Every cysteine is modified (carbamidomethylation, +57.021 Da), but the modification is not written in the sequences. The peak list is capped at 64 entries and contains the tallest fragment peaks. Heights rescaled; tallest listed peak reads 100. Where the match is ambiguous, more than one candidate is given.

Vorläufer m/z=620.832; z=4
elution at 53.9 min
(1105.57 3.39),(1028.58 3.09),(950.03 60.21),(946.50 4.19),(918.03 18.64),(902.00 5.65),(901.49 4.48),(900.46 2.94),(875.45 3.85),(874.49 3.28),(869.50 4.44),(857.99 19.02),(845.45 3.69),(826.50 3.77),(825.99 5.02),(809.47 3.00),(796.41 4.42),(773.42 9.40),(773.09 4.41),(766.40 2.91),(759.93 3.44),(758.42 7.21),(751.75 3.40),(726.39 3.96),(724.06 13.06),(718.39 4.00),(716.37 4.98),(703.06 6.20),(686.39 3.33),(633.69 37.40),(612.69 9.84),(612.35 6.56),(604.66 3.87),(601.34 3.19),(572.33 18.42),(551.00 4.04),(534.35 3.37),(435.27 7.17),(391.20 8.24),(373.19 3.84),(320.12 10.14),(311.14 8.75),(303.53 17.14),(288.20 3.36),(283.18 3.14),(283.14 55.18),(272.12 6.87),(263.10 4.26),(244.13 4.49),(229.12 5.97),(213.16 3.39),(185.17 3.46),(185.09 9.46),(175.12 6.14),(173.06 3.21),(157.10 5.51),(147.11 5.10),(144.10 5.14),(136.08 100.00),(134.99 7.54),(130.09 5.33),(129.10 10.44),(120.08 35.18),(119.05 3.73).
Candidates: {"YFDGVPSPVKRPELVDM(+15.99)VIFR": "high, 99%"}
Modifications: oxidation on M17; Molecular formula: C115H178N28O31S; Cleavages seen: 12 of 20; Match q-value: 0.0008; Neutral mass: 2479.299 Da; Residues the ladder does not order: D3-V5, K10-V15, I19-F20
Annotation:
(1105.57 3.39) unassigned,(1028.58 3.09) unassigned,(950.03 60.21) y16^2,(946.50 4.19) unassigned,(918.03 18.64) y16-CH4SO^2,(902.00 5.65) unassigned,(901.49 4.48) y15^2,(900.46 2.94) b16^2,(875.45 3.85) unassigned,(874.49 3.28) unassigned,(869.50 4.44) y15-CH4SO^2,(857.99 19.02) y14^2,(845.45 3.69) unassigned,(826.50 3.77) unassigned,(825.99 5.02) y14-CH4SO^2,(809.47 3.00) y13^2,(796.41 4.42) y6,(773.42 9.40) y20^3 M+1,(773.09 4.41) y20^3,(766.40 2.91) unassigned,(759.93 3.44) y12^2,(758.42 7.21) unassigned,(751.75 3.40) unassigned,(726.39 3.96) unassigned,(724.06 13.06) y19^3,(718.39 4.00) unassigned,(716.37 4.98) unassigned,(703.06 6.20) unassigned,(686.39 3.33) unassigned,(633.69 37.40) y16^3,(612.69 9.84) unassigned,(612.35 6.56) unassigned,(604.66 3.87) unassigned,(601.34 3.19) y15^3,(572.33 18.42) y14^3,(551.00 4.04) unassigned,(534.35 3.37) y4,(435.27 7.17) y3,(391.20 8.24) unassigned,(373.19 3.84) unassigned,(320.12 10.14) int(FDG),(311.14 8.75) b2,(303.53 17.14) unassigned,(288.20 3.36) unassigned,(283.18 3.14) unassigned,(283.14 55.18) a2,(272.12 6.87) int(DGV),(263.10 4.26) int(FD),(244.13 4.49) unassigned,(229.12 5.97) unassigned,(213.16 3.39) int(LV),(185.17 3.46) int(LV-CO),(185.09 9.46) int(PS),(175.12 6.14) y1,(173.06 3.21) int(DG),(157.10 5.51) int(GV),(147.11 5.10) unassigned,(144.10 5.14) unassigned,(136.08 100.00) imm. Y,(134.99 7.54) unassigned,(130.09 5.33) unassigned,(129.10 10.44) int(GV-CO),(120.08 35.18) imm. F,(119.05 3.73) unassigned.

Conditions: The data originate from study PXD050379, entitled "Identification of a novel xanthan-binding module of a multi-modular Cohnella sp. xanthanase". The sample under study is from Cohnella sp. The sample: strain: 56 VKM B-36720; genome: JAZDQE000000000; material: culture supernatant (secretome); extract: in-gel tryptic digest. The enzyme used for digestion was trypsin. Instrument = Q Exactive HF; fragmentation = HCD.